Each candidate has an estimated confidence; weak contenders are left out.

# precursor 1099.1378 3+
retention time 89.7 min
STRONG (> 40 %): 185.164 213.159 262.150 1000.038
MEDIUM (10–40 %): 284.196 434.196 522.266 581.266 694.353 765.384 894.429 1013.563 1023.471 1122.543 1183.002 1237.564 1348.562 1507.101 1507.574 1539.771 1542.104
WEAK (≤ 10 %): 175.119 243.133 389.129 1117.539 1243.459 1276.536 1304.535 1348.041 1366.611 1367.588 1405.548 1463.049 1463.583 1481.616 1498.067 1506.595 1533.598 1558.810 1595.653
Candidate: VIASDDSGGEPFHDSWNDEDVEEAIFGDSR
Reliability: 99%
Next best: none close
Modifications: none
Molecular formula: C140H199N37O56
Calculated mass: 3294.3861 Da
Precursor mass error: +1.6 ppm
Explained intensity: 72%
Precursor neutral mass: 3294.392 Da
Peak identities: y1 175.12, a2 185.16, b2 213.16, y2 262.15, b3 284.20, internal ASDD 389.13, y4 434.20, y5 581.27, y6 694.35, y7 765.38, y8 894.43, y9 1023.47, y10 1122.54, y20^2 1183.00, y11 1237.56, y23^2 1304.54, y24^2 1348.04, y12 1366.61, y13 1481.62, y27-NH3^2 1498.07, y27^2 1506.60, y27^2 iso1 1507.10, y28-NH3^2 1533.60, y28^2 1542.10, y14 1595.65

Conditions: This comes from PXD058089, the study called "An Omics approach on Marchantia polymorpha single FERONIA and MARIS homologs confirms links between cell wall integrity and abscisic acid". The sample is from Marchantia polymorpha. Experimental condition: run type: fraction series; material: thallus with rhizoids; pooled conditions: Tak-1, Tak-2, Mpfer-1, Mpmri-1; extract: strong cation exchange fractionation; fraction: SCX fraction 6. The proteins underwent trypsin digestion. Measured on Q Exactive Plus (HCD).